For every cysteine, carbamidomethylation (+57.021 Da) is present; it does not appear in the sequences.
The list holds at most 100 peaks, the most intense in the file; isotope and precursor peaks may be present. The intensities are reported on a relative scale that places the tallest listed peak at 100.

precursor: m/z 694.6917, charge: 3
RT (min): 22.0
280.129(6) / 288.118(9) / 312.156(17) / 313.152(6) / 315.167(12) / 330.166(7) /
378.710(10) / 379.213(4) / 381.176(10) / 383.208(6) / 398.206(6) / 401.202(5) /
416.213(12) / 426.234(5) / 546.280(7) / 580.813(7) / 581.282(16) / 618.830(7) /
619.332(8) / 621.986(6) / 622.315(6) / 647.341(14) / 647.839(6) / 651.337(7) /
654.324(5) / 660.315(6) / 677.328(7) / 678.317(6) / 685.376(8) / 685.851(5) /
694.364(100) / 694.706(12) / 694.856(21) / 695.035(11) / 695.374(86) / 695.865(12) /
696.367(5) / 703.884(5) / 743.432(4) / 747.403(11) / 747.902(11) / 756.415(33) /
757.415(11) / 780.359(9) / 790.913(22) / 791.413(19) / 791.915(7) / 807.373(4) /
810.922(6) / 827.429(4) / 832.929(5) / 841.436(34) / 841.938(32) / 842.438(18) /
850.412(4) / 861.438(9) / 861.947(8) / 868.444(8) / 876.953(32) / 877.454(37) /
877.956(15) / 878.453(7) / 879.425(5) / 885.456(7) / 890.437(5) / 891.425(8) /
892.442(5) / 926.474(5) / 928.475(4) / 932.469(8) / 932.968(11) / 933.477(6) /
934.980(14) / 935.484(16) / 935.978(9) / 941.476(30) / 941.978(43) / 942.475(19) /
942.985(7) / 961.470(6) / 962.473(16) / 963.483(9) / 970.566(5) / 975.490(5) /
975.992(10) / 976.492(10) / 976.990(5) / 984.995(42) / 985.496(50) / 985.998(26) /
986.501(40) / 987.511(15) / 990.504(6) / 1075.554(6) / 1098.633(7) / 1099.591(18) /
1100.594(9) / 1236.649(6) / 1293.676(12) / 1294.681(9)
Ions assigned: 288.12 = int SEA, 312.16 = b3-H2O, 330.17 = b3, 378.71 = y6++, 379.21 = y6++ isotope, 401.20 = b4, 546.28 = y4, 618.83 = y10++, 619.33 = y10++ isotope, 647.34 = y11++, 647.84 = y11++ isotope, 703.88 = y12++, 747.40 = y13++, 747.90 = y13++ isotope, 756.42 = y6, 757.42 = y6 isotope, 790.91 = y14++, 791.41 = y14++ isotope, 791.92 = y14++ 2nd isotope, 832.93 = y15-NH3++, 841.44 = y15++, 841.94 = y15++ isotope, 842.44 = y15++ 2nd isotope, 868.44 = y7-NH3, 876.95 = y16++, 877.45 = y16++ isotope, 877.96 = y16++ 2nd isotope, 878.45 = y16++ 3rd isotope, 885.46 = y7, 932.47 = y17-H2O++, 932.97 = y17-NH3++, 933.48 = y17-NH3++ isotope, 941.48 = y17++, 941.98 = y17++ isotope, 942.48 = y17++ 2nd isotope, 942.99 = y17++ 3rd isotope, 975.99 = y18-H2O++, 976.49 = y18-H2O++ isotope, 976.99 = y18-H2O++ 2nd isotope, 985.00 = y18++, 985.50 = y18++ isotope, 986.00 = y18++ 2nd isotope, 986.50 = y18++ 3rd isotope, 1099.59 = y9, 1100.59 = y9 isotope, 1236.65 = y10, 1293.68 = y11, 1294.68 = y11 isotope
Potential peptides:
1. LSEATSSIGHITEPLYHAR | high
Mods: none
Elemental formula: C91H144N26O30
Calculated mass: 2081.0542 Da
Bond coverage: 13 of 18
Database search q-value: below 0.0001
Precursor neutral mass: 2081.053 Da
Stretches of unproven order: I11-T12, P14-L15, Y16-R19

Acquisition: Sampled organism(s): Myxococcus xanthus DK 1622. Experimental condition: strain: DK1622 background; material: cells. Protein digestion was performed with trypsin. Setup: Orbitrap Exploris 480, HCD.